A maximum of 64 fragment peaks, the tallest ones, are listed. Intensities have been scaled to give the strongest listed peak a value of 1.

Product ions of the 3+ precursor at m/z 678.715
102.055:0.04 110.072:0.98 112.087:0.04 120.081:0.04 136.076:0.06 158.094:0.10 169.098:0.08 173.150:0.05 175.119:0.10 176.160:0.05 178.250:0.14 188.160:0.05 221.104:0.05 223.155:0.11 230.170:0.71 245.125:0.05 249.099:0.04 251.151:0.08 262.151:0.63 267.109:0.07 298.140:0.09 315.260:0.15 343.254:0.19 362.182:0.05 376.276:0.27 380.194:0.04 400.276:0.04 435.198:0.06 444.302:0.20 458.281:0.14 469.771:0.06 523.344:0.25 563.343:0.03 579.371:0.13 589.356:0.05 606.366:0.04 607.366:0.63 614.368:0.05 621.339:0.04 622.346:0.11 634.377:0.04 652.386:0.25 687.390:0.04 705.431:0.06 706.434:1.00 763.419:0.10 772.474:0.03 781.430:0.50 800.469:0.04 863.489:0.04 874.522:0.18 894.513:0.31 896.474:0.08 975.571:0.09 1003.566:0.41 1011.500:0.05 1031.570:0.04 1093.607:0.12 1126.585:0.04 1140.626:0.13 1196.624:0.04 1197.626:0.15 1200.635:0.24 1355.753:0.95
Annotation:
- 376.276: y1 +K[TMT6plex]
- 523.344: y2 +F
- 652.386: y3 +E
- 781.430: y4 +E
- 894.513: y5 +L
- 1031.570: y6 +H
- 343.254: b1 +[TMT6plex]-I
- 444.302: b2 +T
- 607.366: b3 +Y
- 706.434: b4 +V
- 874.522: b6 +PA
- 1003.566: b7 +E
- 1140.626: b8 +H
- 634.377: y3-H2O
- 763.419: y4-H2O
- 589.356: b3-H2O
- 315.260: a1
- 579.371: a3
- 975.571: a7
- 169.098: internal-PA
- 223.155: internal-HL-CO
- 249.099: internal-EH-H2O
- 251.151: internal-HL
- 267.109: internal-EH
- 298.140: internal-PAE
- 362.182: internal-EHL-H2O
- 380.194: internal-EHL
- 435.198: internal-PAEH
- 102.055: Imm-E
- 110.072: Imm-H
- 120.081: Imm-F
- 136.076: Imm-Y
- 230.170: cleaved tag
Shortlist:
#1 [TMT6plex]-ITYVPAEHLEEFK[TMT6plex]	99%
Elemental formula: C90[13C]8H150N18[15N]2O26
Calculated monoisotopic mass: 2033.1239 Da
Matched intensity: 67%
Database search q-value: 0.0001
Source protein: Multiple PDZ domain protein (MPDZ, O75970)

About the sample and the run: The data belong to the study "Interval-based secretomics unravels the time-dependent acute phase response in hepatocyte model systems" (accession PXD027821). The sample was taken from Homo sapiens. The sample: material: secretome (cell culture supernatant). Digestion: trypsin. Mass spectrometer used: Q Exactive.